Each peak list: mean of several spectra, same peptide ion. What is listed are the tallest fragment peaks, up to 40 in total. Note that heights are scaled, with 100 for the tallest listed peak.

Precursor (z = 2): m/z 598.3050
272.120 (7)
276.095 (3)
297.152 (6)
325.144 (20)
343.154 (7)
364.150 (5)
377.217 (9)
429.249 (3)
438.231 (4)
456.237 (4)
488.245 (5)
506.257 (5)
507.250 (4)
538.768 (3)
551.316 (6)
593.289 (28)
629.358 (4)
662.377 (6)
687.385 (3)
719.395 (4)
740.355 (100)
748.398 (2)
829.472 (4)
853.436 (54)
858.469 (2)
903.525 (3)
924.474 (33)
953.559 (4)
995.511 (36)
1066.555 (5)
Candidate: EAAAIFSEMVK - 99%
Molecular formula: C53H86N12O17S
Intensity explained: 87%
Order not shown by the fragments: M9-K11
Peak assignments:
ion	m/z
b3	272.120
y5(2+)	297.152
b4-H2O	325.144
b4	343.154
int(FSE)	364.150
y3	377.217
b5-H2O	438.231
b5	456.237
y4-H2O	488.245
y4	506.257
y5	593.289
y6	740.355
y7	853.436
y8	924.474
y9	995.511
y10	1066.555

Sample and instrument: The biological source of the sample is Zea mays. Fragment ions were generated by CID.